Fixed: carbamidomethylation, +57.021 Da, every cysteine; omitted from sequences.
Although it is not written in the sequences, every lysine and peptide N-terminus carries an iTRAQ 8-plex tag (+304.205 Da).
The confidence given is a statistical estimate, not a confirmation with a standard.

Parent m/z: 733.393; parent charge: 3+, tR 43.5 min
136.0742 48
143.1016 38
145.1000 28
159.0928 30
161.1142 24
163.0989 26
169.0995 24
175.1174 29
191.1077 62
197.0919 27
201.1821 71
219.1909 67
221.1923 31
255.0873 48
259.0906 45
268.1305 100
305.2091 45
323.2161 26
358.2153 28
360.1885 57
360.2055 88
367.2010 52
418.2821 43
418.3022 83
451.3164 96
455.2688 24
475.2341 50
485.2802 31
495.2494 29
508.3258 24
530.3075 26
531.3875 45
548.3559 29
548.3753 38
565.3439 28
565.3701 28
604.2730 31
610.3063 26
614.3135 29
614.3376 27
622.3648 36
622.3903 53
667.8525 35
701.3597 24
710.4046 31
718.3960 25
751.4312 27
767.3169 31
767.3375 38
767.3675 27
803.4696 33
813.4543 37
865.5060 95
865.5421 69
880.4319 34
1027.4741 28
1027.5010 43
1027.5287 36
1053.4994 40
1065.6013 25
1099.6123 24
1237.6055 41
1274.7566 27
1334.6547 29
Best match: ILYGNPPIFIYENGQR, 0.60 / LLYGNPPLFIYENGQR, 0.30
These differ only by I and L, which have the same mass.
Matched peaks for the leading candidate: 136.0742 = imm Y, 175.1174 = y(1), 360.2055 = y(3), 418.3022 = b(1), 531.3875 = b(2), 610.3063 = y(10)-NH3^2, 865.5060 = b(5), 1099.6123 = precursor^2

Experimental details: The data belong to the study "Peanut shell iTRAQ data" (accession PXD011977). The sample was obtained from Arachis hypogaea. The protease used was trypsin. Data were collected on TripleTOF 5600.